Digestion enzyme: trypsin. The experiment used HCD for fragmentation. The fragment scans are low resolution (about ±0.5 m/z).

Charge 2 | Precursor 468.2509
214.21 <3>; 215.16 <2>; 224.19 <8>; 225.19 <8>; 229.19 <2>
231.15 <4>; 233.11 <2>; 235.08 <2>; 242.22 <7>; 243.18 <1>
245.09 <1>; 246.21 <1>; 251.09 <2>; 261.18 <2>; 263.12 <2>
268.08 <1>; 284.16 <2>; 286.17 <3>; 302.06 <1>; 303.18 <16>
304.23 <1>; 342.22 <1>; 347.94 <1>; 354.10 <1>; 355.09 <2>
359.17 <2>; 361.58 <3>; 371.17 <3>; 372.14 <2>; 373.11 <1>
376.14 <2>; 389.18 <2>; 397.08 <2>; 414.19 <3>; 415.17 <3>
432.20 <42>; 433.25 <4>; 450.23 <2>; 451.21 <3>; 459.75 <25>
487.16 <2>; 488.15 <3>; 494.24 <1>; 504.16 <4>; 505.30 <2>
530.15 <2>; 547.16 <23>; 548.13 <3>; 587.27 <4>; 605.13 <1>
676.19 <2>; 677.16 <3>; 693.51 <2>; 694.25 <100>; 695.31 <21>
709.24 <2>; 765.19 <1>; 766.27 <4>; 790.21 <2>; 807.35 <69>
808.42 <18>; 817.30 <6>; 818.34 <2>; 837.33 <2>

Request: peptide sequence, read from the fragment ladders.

Neutral mass 934.487 Da (precursor m/z 468.2509, 2+).

With water plus a proton (19.018) as the starting point, the y ladder from the C-terminus reads:
y ion 303.18: +284.16 = possibly F + H, or H + M(+15.99), or K/Q + R
y ion 432.20: +129.02 = E
y ion 547.16: +114.96 = D
y ion 694.25: +147.09 = F
y ion 807.35: +113.10 = L/I
From: last y ion; to: whole peptide (MH+); difference: 128.14 = K/Q

b ladder as read from the N-terminus, with a proton (1.007) as the base:
b2 242.22: +241.21 = possibly K/Q + L/I
b3 389.18: +146.96 = F
b4 504.16: +114.98 = D

Combined: (K/Q)LFDE[284.16]. These steps give only the mass of each gap. L stands for leucine or isoleucine, which have the same mass.

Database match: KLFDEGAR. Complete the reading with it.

Gap 284.16 -> GAR (284.160)
Peptide mass: 934.487 Da (calculated).

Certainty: 0.99
Assignments:
mz,ion
214.21,a2
224.19,b2-H2O
242.22,b2
286.17,y3-NH3
303.18,y3
371.17,b3-H2O
389.18,b3
414.19,y4-H2O
415.17,y4-NH3
432.20,y4
433.25,y4 M+1
487.16,b4-NH3
504.16,b4
547.16,y5
548.13,y5 M+1
676.19,y6-H2O
677.16,y6-NH3
694.25,y6
695.31,y6 M+1
807.35,y7
808.42,y7 M+1